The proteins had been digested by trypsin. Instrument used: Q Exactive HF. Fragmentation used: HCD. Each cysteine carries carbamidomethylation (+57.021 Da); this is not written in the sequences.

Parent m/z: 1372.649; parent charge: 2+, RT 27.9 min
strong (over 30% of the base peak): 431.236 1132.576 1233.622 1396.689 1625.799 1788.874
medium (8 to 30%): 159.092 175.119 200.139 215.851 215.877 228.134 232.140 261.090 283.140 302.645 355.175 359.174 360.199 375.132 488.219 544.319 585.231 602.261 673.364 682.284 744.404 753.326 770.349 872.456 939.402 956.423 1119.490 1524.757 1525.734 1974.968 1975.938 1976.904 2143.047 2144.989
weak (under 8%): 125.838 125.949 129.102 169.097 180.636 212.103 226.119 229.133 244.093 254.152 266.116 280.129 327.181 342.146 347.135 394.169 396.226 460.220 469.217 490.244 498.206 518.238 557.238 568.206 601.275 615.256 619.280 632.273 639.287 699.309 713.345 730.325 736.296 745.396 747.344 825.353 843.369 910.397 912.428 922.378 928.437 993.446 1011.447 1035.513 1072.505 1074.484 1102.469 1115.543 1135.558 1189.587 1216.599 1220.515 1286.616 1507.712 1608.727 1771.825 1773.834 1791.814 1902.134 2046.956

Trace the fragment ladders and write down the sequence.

From precursor m/z 1372.649 and charge 2+, the neutral mass comes to 2743.283 Da.

y ladder as read from the C-terminus, with water plus a proton (19.018) as the base:
y1 175.119: +156.101 = R
y2 232.140: +57.021 = G
y3 360.199: +128.059 = Q
y4 431.236: +71.037 = A
y5 544.319: +113.083 = L/I
y6 673.364: +129.045 = E
y7 744.404: +71.040 = A
y8 872.456: +128.052 = Q
y9 1035.513: +163.057 = Y
y10 1132.576: +97.063 = P
y11 1233.622: +101.046 = T
y12 1396.689: +163.067 = Y
y13 1524.757: +128.068 = Q
y14 1625.799: +101.042 = T
y15 1788.874: +163.075 = Y
y(n) 2143.047: +354.173 = unidentified residues
Remaining mass between the last y ion and MH+: 601.24 = unidentified residues

Series: b; read from: N-terminus; start: a proton (1.007):
b2 228.134: +227.127 = maybe A + R, or L/I + N, or Q + V; order not shown
b3 359.174: +131.040 = M
b4 488.219: +129.045 = E
b5 602.261: +114.042 = N
b6 699.309: +97.048 = P
b7 770.349: +71.040 = A
b8 956.423: +186.074 = W
b9 1119.490: +163.067 = Y

What the steps support is <gap 227.127>MENPAWYTQYTPYQAELAQGR; they leave the rest open. I and L are not distinguished.

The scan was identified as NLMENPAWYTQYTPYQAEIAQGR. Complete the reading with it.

227.127: NL, 227.127 by calculation
Peptide mass: 2743.270 Da (calculated).

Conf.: confident, 99%
Ion assignments: [(159.092, "imm. W"), (169.097, "int(PA)"), (175.119, "y1+"), (200.139, "a2+"), (212.103, "int(NP)"), (228.134, "b2+"), (232.140, "y2+"), (244.093, "int(EN)"), (261.090, "int(ME)"), (283.140, "int(NPA)"), (342.146, "b3-NH3+"), (355.175, "int(PAW)"), (359.174, "b3+"), (360.199, "y3+"), (375.132, "int(MEN)"), (431.236, "y4+"), (460.220, "a4+"), (469.217, "int(NPAW)"), (488.219, "b4+"), (518.238, "int(PAWY)"), (544.319, "y5+"), (585.231, "b5-NH3+"), (602.261, "b5+"), (673.364, "y6+"), (682.284, "b6-NH3+"), (699.309, "b6+"), (744.404, "y7+"), (747.344, "int(PAWYTQ)"), (753.326, "b7-NH3+"), (770.349, "b7+"), (872.456, "y8+"), (928.437, "a8+"), (939.402, "b8-NH3+"), (956.423, "b8+"), (1035.513, "y9+"), (1102.469, "b9-NH3+"), (1115.543, "y10-NH3+"), (1119.490, "b9+"), (1132.576, "y10+"), (1216.599, "y11-NH3+"), (1233.622, "y11+"), (1396.689, "y12+"), (1507.712, "y13-NH3+"), (1524.757, "y13+"), (1625.799, "y14+"), (1771.825, "y15-NH3+"), (1788.874, "y15+"), (2143.047, "y18+")]